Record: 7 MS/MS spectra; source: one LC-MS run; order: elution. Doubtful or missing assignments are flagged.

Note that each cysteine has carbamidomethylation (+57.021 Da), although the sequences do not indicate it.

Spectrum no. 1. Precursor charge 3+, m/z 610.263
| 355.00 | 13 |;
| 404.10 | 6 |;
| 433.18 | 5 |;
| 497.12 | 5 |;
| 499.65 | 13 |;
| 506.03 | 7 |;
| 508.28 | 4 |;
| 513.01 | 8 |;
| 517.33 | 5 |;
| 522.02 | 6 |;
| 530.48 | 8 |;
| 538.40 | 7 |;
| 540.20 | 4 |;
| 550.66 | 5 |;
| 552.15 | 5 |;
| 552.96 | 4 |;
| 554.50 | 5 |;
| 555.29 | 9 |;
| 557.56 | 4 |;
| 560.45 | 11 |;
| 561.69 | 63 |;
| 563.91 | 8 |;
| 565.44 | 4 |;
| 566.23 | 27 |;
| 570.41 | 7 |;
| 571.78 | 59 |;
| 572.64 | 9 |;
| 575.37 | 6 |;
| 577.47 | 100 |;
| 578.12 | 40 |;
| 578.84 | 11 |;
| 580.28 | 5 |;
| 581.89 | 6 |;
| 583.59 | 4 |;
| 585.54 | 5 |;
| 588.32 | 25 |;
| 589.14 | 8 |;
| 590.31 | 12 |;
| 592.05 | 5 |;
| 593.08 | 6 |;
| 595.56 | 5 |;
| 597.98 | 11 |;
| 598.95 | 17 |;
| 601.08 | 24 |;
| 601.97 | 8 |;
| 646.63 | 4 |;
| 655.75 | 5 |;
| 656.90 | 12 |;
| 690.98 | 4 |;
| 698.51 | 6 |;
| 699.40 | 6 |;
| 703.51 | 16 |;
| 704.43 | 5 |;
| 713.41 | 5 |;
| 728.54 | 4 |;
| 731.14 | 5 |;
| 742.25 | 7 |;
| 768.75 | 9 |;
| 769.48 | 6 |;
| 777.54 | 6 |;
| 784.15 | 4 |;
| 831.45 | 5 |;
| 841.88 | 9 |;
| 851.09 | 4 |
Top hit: S(ph)SSRAEANDQDAIQEK, probability 0.35; or SSS(ph)RAEANDQDAIQEK, probability 0.30; or SS(ph)SRAEANDQDAIQEK, probability 0.30
Localization is not certain.
Protein's organism: Mus musculus
Measured neutral mass: 1827.767 Da
Peak identities (first sequence):
577.47 parent-H3PO4(3+)
566.23 y10(2+)
588.32 y5
703.51 y6
499.65 b9(2+)
656.90 b12(2+)
841.88 b15(2+)
563.91 b10(2+)
589.14 y5 iso1
517.33 y4
704.43 y6 iso1
728.54 b14-H3PO4(2+)

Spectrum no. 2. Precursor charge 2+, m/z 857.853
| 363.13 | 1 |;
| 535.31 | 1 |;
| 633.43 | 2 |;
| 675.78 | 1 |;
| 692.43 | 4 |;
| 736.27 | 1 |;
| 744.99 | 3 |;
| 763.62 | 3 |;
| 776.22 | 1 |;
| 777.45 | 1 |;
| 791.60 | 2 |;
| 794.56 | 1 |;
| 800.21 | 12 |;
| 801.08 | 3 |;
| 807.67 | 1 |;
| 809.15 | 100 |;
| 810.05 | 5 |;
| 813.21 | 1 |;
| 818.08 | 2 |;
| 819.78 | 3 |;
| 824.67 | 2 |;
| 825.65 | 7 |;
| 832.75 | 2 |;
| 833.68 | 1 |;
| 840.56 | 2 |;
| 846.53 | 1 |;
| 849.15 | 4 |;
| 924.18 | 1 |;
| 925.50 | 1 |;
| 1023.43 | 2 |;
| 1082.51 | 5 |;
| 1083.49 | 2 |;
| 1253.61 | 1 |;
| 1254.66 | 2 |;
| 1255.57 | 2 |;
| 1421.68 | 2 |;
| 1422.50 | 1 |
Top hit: RHS(ph)GDFGADAQGAMSK, probability 0.90
Share of listed intensity explained: 66%
Bond coverage: 3 of 15
Protein's organism: Mus musculus
Measured neutral mass: 1713.691 Da
Peak identities:
809.15 parent-H3PO4(2+)
1082.51 y11
849.15 parent-H2O(2+)
692.43 y7
1083.49 y11 iso1
1254.66 y13
1023.43 b9
1255.57 y13 iso1
925.50 b9-H3PO4
535.31 b5-H3PO4

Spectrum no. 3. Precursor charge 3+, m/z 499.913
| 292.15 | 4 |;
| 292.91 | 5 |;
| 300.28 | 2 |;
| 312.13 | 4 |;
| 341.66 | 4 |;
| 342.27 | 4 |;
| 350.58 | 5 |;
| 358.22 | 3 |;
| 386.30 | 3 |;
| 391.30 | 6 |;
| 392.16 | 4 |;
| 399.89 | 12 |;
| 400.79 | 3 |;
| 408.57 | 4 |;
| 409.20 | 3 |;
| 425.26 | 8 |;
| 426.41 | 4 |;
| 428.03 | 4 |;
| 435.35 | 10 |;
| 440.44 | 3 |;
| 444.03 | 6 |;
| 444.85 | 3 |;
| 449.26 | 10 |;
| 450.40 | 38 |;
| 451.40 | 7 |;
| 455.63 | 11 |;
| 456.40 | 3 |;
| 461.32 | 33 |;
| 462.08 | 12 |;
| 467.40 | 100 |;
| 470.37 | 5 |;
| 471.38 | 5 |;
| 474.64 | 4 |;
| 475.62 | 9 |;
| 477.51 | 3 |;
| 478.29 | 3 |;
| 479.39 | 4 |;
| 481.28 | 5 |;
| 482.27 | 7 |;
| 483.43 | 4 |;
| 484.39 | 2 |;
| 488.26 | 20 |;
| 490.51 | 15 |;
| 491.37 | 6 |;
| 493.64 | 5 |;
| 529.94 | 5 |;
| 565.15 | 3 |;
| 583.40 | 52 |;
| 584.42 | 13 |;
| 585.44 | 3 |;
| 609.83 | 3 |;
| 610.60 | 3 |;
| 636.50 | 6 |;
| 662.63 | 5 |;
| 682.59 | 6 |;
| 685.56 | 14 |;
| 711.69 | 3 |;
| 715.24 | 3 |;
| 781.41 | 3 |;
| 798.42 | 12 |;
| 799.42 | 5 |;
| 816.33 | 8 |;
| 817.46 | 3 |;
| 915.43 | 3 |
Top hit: KGS(ph)SFQTVSALHR, probability 0.55; or KGSS(ph)FQTVSALHR, probability 0.40
Localization is not certain.
Measured neutral mass: 1496.717 Da
Peak identities (first sequence):
467.40 parent-H3PO4(3+)
583.40 y5
488.26 b10-H3PO4(2+)
685.56 y12(2+)
584.42 y5 iso1
798.42 b7-H2O
399.89 b7-H2O(2+)
449.26 b8-H2O(2+)
816.33 b7
425.26 y3
799.42 b7-H2O iso1
312.13 y2
715.24 b6
915.43 b8

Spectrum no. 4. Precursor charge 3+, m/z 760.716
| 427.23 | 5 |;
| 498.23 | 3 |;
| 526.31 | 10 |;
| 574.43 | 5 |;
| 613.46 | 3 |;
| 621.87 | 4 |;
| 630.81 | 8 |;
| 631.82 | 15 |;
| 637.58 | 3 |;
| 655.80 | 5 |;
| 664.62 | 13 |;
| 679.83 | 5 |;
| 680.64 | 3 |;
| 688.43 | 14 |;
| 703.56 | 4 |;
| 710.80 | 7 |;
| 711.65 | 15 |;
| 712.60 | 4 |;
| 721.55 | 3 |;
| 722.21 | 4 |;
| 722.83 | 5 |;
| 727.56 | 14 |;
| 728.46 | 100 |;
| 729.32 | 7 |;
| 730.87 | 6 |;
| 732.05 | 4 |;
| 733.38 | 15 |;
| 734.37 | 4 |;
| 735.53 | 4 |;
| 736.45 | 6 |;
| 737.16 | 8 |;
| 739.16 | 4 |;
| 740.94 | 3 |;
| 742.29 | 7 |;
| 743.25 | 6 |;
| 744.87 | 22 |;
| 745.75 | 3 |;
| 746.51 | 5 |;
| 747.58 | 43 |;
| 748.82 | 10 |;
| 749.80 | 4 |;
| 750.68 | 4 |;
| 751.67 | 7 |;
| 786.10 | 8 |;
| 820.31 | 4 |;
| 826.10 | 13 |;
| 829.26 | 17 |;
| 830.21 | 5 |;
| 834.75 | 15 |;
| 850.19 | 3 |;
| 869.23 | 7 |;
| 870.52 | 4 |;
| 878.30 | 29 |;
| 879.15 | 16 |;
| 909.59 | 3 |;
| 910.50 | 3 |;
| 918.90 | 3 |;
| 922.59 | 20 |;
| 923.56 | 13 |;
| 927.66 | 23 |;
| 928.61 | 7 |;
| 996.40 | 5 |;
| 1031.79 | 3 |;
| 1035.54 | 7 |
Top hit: FAAHVSPAQGS(ph)PKPAPAASPGVR, probability 0.85; or FAAHVSPAQGSPKPAPAAS(ph)PGVR, probability 0.05; or FAAHVS(ph)PAQGSPKPAPAASPGVR, probability 0.05
Localization is not certain.
Share of listed intensity explained: 30%
Bond coverage: 9 of 22
Protein's organism: Mus musculus
Measured neutral mass: 2279.126 Da
Peak identities (first sequence):
878.30 y18(2+) or b19-H3PO4(2+)
927.66 y19(2+)
922.59 y10
829.26 y18-H3PO4(2+)
834.75 y17(2+) or b18-H3PO4(2+)
688.43 y21(3+)
664.62 y20(3+)
923.56 y10 iso1
526.31 b5
786.10 y16(2+)
630.81 b13-H3PO4(2+)
1035.54 b11-H3PO4
574.43 y12(2+)
427.23 b4
613.46 b6
909.59 b9

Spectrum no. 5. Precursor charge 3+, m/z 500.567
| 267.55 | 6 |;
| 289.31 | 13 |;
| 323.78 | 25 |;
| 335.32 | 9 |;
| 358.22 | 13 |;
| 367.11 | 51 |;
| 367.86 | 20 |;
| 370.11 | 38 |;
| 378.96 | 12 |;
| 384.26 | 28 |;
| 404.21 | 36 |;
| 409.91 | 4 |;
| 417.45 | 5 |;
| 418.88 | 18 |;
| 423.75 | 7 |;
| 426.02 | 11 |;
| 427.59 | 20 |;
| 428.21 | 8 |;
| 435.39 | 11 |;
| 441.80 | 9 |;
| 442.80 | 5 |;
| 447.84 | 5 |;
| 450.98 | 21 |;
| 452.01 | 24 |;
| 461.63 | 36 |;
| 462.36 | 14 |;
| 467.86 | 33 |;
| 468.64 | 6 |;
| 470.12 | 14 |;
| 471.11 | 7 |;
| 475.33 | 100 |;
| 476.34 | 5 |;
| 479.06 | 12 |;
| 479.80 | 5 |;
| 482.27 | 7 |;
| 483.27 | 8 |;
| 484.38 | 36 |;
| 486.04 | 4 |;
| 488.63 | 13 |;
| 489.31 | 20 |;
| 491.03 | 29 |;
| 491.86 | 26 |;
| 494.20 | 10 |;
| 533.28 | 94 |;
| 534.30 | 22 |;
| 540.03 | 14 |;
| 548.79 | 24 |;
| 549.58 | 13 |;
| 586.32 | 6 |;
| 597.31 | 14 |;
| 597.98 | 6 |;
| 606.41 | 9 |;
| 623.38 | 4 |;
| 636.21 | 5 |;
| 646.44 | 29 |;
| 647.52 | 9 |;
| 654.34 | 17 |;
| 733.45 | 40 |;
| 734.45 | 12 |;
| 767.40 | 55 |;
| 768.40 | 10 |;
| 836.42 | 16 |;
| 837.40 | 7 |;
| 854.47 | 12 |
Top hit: RSS(ph)VSGISLEDNR, probability 0.70; or RS(ph)SVSGISLEDNR, probability 0.15; or RSSVS(ph)GISLEDNR, probability 0.10
Localization is not certain.
Protein's organism: Mus musculus
Measured neutral mass: 1498.679 Da
Peak identities (first sequence):
475.33 b9-H2O(2+)
533.28 y4
767.40 b7
367.11 y6(2+)
733.45 y6
484.38 b9(2+)
404.21 y3
467.86 parent-H3PO4(3+)
646.44 y5
384.26 b7(2+)
323.78 y5(2+)
548.79 b10(2+)
534.30 y4 iso1
418.88 b8-H2O(2+)
654.34 b6
836.42 b8-H2O
597.31 b5
289.31 y2
734.45 y6 iso1
378.96 b8-H3PO4(2+)
854.47 b8
435.39 b9-H3PO4(2+)
768.40 b7 iso1
335.32 b7-H3PO4(2+)
647.52 y5 iso1
606.41 b11(2+)
423.75 y7(2+)
482.27 a4
623.38 y12-H3PO4(2+)

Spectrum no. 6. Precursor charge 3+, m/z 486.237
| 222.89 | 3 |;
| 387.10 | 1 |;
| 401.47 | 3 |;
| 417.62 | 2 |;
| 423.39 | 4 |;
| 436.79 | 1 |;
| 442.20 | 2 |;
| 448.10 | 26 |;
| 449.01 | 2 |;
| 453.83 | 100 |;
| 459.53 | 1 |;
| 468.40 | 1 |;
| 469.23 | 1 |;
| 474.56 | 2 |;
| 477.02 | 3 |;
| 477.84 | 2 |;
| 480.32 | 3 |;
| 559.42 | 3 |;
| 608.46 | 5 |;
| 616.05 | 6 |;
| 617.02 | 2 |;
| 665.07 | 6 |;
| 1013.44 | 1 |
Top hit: KLS(ph)CSLEDLRR, probability 0.60; or KLSCS(ph)LEDLRR, probability 0.35
Localization is not certain.
Protein's organism: Mus musculus
Measured neutral mass: 1455.689 Da
Peak identities (first sequence):
453.83 parent-H3PO4(3+)
616.05 y10-H3PO4(2+)
665.07 y10(2+)
608.46 y9(2+)
480.32 parent-H2O(3+)
222.89 y3(2+)
401.47 y6(2+)
1013.44 b8

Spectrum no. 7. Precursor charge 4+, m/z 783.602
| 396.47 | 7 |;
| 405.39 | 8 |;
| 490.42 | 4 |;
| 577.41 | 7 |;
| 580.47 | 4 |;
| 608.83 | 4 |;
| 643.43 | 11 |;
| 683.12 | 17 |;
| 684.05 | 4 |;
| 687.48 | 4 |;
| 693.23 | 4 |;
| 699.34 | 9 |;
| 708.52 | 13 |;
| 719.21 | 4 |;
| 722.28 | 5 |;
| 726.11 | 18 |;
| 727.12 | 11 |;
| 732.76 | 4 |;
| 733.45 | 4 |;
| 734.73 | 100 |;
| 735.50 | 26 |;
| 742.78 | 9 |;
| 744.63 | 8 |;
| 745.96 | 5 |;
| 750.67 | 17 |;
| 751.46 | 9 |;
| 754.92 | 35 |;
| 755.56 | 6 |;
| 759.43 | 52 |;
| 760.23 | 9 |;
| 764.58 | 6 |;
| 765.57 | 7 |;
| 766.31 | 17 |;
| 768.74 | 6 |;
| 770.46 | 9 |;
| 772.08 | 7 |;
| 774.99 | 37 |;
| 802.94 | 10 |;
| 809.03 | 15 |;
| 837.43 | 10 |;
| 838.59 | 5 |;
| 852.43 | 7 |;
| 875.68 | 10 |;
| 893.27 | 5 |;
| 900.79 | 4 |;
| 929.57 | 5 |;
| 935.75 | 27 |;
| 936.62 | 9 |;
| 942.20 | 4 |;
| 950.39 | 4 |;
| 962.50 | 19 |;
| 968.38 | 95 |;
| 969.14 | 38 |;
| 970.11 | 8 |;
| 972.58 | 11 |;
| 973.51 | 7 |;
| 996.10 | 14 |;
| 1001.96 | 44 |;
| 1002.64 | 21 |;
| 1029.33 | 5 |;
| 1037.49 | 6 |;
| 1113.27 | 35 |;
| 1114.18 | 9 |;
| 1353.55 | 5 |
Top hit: KTPEGRAS(ph)PALGSGHHDGSGDSLEMSSLDR, probability 0.65; or KT(ph)PEGRASPALGSGHHDGSGDSLEMSSLDR, probability 0.30
Localization is not certain.
Measured neutral mass: 3130.379 Da
Peak identities (first sequence):
734.73 y14(2+)
968.38 y28(3+)
759.43 parent-H3PO4(4+)
1001.96 y29(3+)
754.92 b15-H2O(2+)
1113.27 y22(2+)
809.03 b24(3+)
708.52 y6
972.58 y19(2+)
837.43 y7
699.34 b21(3+)
405.39 b8-H3PO4(2+)
577.41 y5
1037.49 y9
838.59 y7 iso1
1353.55 y13
490.42 y4
950.39 y8

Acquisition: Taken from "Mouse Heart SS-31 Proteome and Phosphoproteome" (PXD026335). The sample was prepared from Mus musculus. Sample details: material: heart; extract: phosphopeptide enrichment (Fe-IMAC); method: LTQ Orbitrap Velos, CID ion trap MS/MS. Enzyme: trypsin. Note that fragmentation was by CID. The fragment scans are low resolution (about ±0.5 m/z).